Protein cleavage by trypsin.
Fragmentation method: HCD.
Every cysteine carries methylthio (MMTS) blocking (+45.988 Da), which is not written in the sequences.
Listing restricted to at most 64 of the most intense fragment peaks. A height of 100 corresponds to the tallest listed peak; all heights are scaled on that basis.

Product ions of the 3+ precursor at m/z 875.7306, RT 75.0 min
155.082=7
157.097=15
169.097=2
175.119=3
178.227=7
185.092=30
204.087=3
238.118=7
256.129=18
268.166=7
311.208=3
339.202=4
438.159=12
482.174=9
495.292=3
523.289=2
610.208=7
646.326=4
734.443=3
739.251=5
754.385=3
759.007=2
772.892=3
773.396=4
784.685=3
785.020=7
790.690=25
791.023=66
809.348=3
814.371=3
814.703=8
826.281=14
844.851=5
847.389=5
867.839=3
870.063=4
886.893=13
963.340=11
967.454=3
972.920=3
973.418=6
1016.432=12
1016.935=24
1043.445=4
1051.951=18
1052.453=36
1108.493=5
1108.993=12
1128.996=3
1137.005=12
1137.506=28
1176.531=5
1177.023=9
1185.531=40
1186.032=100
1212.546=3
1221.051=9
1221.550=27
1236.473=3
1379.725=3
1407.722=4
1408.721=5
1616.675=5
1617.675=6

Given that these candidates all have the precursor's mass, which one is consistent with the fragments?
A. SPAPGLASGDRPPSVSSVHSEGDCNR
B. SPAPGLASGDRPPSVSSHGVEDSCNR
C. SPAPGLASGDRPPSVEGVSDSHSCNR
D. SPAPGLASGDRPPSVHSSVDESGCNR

SPAPGLASGDRPPSVSSVHSEGDCNR (A).

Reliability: 0.99
Assigned peaks:
y1 175.119
y3 438.159
y5 610.208
y6 739.251
y7 826.281
y8 963.340
y8²⁺ 482.174
y11 1236.473
y15 1616.675
y16²⁺ 886.893
y18²⁺ 972.920
y19²⁺ 1016.432
y20²⁺ 1051.951
y21²⁺ 1108.493
y22²⁺ 1137.005
y23²⁺ 1185.531
y23³⁺ 790.690
y24²⁺ 1221.051
y24³⁺ 814.371
b2 185.092
b3 256.129
b6 523.289
y20-NH3²⁺ 1043.445
y23-H2O²⁺ 1176.531
y23-NH3²⁺ 1177.023
y24-NH3²⁺ 1212.546
b3-H2O 238.118
a2 157.097
a6 495.292
prec-NH3³⁺ 870.063
internal PGL 268.166
internal APGL 339.202
y23³⁺ iso1 791.023
y24³⁺ iso1 814.703
y18²⁺ iso1 973.418
y19²⁺ iso1 1016.935
y20²⁺ iso1 1052.453
y21²⁺ iso1 1108.993
y22²⁺ iso1 1137.506
y23²⁺ iso1 1186.032
y15 iso1 1617.675